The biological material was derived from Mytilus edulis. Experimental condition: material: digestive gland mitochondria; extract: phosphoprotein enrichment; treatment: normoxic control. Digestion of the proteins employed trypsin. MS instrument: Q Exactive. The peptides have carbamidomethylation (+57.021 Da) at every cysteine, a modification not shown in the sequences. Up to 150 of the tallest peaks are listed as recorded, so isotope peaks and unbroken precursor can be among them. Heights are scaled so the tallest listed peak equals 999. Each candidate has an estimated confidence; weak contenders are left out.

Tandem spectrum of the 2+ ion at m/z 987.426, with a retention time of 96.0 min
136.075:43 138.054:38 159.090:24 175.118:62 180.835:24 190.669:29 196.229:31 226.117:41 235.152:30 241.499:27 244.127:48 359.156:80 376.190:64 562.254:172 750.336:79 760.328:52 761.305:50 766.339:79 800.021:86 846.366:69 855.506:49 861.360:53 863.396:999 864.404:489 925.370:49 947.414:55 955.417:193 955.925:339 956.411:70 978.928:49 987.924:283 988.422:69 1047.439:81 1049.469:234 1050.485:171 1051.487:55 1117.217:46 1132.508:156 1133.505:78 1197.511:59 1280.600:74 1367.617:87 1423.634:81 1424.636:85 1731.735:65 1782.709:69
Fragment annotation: 159.090 = W immonium | 175.118 = y(1) | 226.117 = b(2)-H2O | 244.127 = b(2) | 359.156 = b(3) | 376.190 = y(3) | 562.254 = y(5) | 760.328 = b(7)-H2O | 761.305 = b(7)-NH3 | 766.339 = y(7) | 846.366 = y(8)-NH3 | 863.396 = y(8) | 864.404 = y(8) iso1 | 925.370 = b(8) | 955.417 = precursor-CH4SO²⁺ | 955.925 = precursor-CH4SO²⁺ iso1 | 1047.439 = b(9)-CH4SO | 1049.469 = y(9) | 1132.508 = y(10)-CH4SO | 1133.505 = y(10)-CH4SO iso1 | 1423.634 = y(13)-CH4SO | 1424.636 = y(13)-CH4SO iso1 | 1782.709 = b(16)-NH3
Proposed peptide: KDDQGSFM[+15.9949]WPGFGENSR (firm, 99%)
Modifications: oxidation on M8
Formula: C85H120N24O29S
Calculated mass: 1972.8374 Da
Share of listed intensity explained: 70%
Backbone bonds with an ion: 8 of 16
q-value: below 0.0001
Protein: phosphoenolpyruvate carboxykinase (GTP) (MEDL_62346, A0A8S3VAP4)
Residues: 554-570
Taxon: Mytilus edulis
Measured neutral mass: 1972.837 Da
Stretches of unproven order: K1-D2, Q4-M8, G11-F12, G13-E14, N15-S16